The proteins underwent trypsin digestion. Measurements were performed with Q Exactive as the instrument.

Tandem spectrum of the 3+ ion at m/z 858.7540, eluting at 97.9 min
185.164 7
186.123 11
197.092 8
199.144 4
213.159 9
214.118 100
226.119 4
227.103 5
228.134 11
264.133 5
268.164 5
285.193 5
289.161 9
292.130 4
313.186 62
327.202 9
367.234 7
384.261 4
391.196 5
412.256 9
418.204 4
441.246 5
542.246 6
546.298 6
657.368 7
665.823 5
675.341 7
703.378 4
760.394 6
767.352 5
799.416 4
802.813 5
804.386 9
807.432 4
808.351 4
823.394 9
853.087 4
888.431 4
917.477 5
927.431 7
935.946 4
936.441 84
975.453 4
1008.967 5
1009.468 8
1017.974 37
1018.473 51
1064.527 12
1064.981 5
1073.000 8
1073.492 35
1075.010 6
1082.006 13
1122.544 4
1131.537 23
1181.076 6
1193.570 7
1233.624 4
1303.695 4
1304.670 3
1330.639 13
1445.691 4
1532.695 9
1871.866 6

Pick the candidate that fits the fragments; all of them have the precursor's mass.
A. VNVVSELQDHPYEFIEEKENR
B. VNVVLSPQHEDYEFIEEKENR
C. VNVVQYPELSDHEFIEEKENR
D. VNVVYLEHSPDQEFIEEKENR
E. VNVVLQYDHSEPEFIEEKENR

The peptide is VNVVQYPELSDHEFIEEKENR (C).

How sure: 0.99
Explained peaks: 289.161 [y2], 418.204 [y3], 546.298 [y4], 675.341 [y5], 804.386 [y6], 917.477 [y7], 1064.527 [y8], 1193.570 [y9], 1330.639 [y10], 665.823 [y10++], 1532.695 [y12], 823.394 [y13++], 1871.866 [y15], 936.441 [y15++], 1017.974 [y16++], 1082.006 [y17++], 1131.537 [y18++], 1181.076 [y19++], 214.118 [b2], 313.186 [b3], 412.256 [b4], 703.378 [b6], 927.431 [y15-H2O++], 1008.967 [y16-H2O++], 1009.468 [y16-NH3++], 1073.000 [y17-H2O++], 1073.492 [y17-NH3++], 197.092 [b2-NH3], 186.123 [a2], 285.193 [a3], 384.261 [a4], 853.087 [prec-NH3+++], 199.144 [VV internal], 227.103 [PE internal], 228.134 [VQ internal], 264.133 [QY-CO internal], 292.130 [QY internal], 327.202 [VVQ internal], 391.196 [VQY internal], 441.246 [NVVQ internal], 542.246 [PELSD internal], 1018.473 [y16++ M+1]